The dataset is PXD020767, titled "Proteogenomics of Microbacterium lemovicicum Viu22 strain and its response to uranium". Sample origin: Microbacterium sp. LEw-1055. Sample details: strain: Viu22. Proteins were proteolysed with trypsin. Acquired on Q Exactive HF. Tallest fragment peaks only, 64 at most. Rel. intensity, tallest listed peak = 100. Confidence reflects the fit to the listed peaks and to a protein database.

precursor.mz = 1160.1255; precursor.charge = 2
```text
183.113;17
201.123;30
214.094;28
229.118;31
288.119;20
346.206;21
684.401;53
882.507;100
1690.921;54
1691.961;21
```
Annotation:
346.21 → y4
684.40 → y7 +PLQ
882.51 → y9 +PT
1690.92 → y17
229.12 → b2 +EV
201.12 → a2
288.12 → int SEA
Proposed peptides:
* EVLSEAPGVVLDEVPTPLQAAGK (60%)
* anything else (40%)